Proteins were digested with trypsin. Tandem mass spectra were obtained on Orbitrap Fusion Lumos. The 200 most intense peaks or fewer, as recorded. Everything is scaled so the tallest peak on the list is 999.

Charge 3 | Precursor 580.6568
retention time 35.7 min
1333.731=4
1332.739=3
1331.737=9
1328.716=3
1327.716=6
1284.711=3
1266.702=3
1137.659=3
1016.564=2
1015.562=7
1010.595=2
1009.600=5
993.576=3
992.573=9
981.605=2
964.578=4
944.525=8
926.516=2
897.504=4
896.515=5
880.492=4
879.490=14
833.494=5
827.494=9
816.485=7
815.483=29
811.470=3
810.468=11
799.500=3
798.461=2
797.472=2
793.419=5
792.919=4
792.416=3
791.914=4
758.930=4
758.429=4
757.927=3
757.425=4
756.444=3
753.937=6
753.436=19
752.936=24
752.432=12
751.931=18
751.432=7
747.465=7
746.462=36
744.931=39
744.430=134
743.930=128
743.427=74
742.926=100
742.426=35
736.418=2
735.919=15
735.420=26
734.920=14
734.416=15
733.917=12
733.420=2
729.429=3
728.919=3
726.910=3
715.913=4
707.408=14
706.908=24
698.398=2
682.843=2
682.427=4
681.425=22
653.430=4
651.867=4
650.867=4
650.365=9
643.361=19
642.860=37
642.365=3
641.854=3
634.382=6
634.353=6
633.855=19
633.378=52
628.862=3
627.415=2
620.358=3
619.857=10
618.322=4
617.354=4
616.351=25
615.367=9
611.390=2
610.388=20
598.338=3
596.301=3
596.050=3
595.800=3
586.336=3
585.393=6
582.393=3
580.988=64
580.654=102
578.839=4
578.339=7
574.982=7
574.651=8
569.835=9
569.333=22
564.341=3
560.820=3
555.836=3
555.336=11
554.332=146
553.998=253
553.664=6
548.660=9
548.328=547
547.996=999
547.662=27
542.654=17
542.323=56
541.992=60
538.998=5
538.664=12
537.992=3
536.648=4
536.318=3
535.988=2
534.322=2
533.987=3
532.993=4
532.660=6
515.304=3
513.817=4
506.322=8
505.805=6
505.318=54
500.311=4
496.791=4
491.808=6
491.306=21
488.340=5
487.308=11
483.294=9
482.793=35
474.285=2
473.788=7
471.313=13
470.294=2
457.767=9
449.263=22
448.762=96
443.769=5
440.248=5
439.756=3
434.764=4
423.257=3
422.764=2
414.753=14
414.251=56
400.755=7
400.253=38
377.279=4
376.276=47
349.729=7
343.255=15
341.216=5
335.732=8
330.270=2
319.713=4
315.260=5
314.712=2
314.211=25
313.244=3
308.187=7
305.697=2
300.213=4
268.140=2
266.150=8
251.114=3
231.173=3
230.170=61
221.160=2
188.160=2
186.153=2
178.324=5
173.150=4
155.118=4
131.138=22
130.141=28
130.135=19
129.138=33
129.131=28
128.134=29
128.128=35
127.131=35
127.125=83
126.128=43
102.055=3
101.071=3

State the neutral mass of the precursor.
Mass (neutral) 1738.949 Da, computed as (m/z − 1.00728) × 3.

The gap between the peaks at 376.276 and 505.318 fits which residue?
Delta = 129.042; match: glutamate (E) (residue mass 129.043).

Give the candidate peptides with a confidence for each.
[TMT6plex]-LQRAES[Phospho]LQEK[TMT6plex], probability 99%

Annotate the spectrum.
m/z 376.28: y1+
m/z 505.32: y2+
m/z 633.38: y3+
m/z 746.46: y4+
m/z 343.26: b1+
m/z 471.31: b2+
m/z 627.42: b3+
m/z 314.21: b3++
m/z 349.73: b4++
m/z 827.49: b5+
m/z 414.25: b5++
m/z 618.32: b8++
m/z 682.84: b9++
m/z 487.31: y2-H2O+
m/z 615.37: y3-H2O+
m/z 616.35: y3-NH3+
m/z 308.19: y3-H2O++
m/z 815.48: y5-H3PO4+
m/z 944.53: y6-H3PO4+
m/z 1015.56: y7-H3PO4+
m/z 586.34: y8-H3PO4++
m/z 650.37: y9-H3PO4++
m/z 610.39: b3-NH3+
m/z 305.70: b3-NH3++
m/z 681.43: b4-NH3+
m/z 341.22: b4-NH3++
m/z 810.47: b5-NH3+
m/z 896.52: b6-H3PO4+
m/z 448.76: b6-H3PO4++
m/z 1009.60: b7-H3PO4+
m/z 1137.66: b8-H3PO4+
m/z 569.33: b8-H3PO4++
m/z 1266.70: b9-H3PO4+
m/z 633.86: b9-H3PO4++
m/z 315.26: a1+
m/z 799.50: a5+
m/z 548.00: precursor-H3PO4+++
m/z 574.65: precursor-H2O+++
m/z 580.65: precursor+++
m/z 101.07: imm. Q
m/z 102.06: imm. E
m/z 230.17: tag ion
m/z 126.13: tag reporter
m/z 127.13: tag reporter
m/z 127.13: tag reporter
m/z 128.13: tag reporter
m/z 128.13: tag reporter
m/z 129.13: tag reporter
m/z 129.14: tag reporter
m/z 130.14: tag reporter
m/z 130.14: tag reporter
m/z 131.14: tag reporter
m/z 231.17: tag ion isotope
m/z 314.71: b3++ isotope
m/z 377.28: y1+ isotope
m/z 414.75: b5++ isotope
m/z 449.26: b6-H3PO4++ isotope
m/z 506.32: y2+ isotope
m/z 548.33: precursor-H3PO4+++ isotope
m/z 548.66: precursor-H3PO4+++ 2nd isotope
m/z 569.84: b8-H3PO4++ isotope
m/z 574.98: precursor-H2O+++ isotope
m/z 580.99: precursor+++ isotope
m/z 611.39: b3-NH3+ isotope
m/z 617.35: y3-NH3+ isotope
m/z 634.35: b9-H3PO4++ isotope
m/z 634.38: y3+ isotope
m/z 650.87: y9-H3PO4++ isotope
m/z 682.43: b4-NH3+ isotope
m/z 747.47: y4+ isotope
m/z 811.47: b5-NH3+ isotope
m/z 816.49: y5-H3PO4+ isotope
m/z 1010.60: b7-H3PO4+ isotope
m/z 1016.56: y7-H3PO4+ isotope